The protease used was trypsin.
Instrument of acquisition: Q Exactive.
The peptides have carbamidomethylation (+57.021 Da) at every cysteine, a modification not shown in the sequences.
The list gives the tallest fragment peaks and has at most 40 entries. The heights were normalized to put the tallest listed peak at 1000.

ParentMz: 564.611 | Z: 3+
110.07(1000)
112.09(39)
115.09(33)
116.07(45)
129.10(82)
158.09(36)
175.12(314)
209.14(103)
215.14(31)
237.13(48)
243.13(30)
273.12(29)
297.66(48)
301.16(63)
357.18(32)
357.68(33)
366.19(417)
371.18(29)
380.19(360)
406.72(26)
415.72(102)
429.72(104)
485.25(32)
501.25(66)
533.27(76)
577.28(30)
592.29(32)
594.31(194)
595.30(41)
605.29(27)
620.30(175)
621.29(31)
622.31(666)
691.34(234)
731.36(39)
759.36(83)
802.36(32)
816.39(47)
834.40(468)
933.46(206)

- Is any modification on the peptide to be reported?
  Yes, this peptide has methylation on E9.

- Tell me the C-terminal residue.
  R = arginine.

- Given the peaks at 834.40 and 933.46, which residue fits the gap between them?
  The spacing of 99.06 matches valine (V), whose residue mass is 99.07.

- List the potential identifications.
  #1 GSRPSHHVE[+14.0157]ASGSVDR 0.90

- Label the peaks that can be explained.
  110.07  H immonium
112.09  R-NH3 immonium
158.09  y1-NH3
175.12  y1
209.14  int(HV-CO)
215.14  int(VE[+14.0157]-CO)
237.13  int(HV)
243.13  int(VE[+14.0157])
273.12  y2-NH3
301.16  b3
371.18  b7-H2O++
380.19  b7++
429.72  b8++
485.25  b5
501.25  b9++
533.27  y5
594.31  a6
620.30  y6
622.31  b6
691.34  y7
759.36  b7
816.39  y8-H2O
834.40  y8
933.46  y9

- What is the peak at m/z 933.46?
  The peak at m/z 933.46 is assigned to y9, which represents the last 9 residues (VEASGSVDR), charge 1+.

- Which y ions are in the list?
  y1, y5, y6, y7, y8 and y9.

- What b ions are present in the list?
  b3, b5, b6, b7, b8 and b9.